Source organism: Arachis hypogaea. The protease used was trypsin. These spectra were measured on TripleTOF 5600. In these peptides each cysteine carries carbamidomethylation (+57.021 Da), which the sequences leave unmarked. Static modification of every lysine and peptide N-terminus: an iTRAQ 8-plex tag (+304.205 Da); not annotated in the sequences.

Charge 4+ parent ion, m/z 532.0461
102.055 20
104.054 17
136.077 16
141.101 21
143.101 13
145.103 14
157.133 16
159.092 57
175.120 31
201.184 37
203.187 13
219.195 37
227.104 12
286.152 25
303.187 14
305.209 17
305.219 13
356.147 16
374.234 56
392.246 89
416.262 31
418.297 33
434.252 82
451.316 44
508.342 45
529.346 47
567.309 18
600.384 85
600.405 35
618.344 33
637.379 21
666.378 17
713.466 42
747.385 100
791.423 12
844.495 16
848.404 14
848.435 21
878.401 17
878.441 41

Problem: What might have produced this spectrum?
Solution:
#1 EIEN(deam)GILWEVEGK (prob. 95%)

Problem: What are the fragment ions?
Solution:
* 102.055 = E immonium
* 159.092 = W immonium
* 434.252 = b1
* 451.316 = y1
* 508.342 = y2
* 637.379 = y3
* 791.423 = b4
* 848.435 = b5

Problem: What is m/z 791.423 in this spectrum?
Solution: That peak, m/z 791.423, is b4: the first 4 residues (EIEN), charge 1+.

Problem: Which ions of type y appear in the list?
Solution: y1, y2 and y3.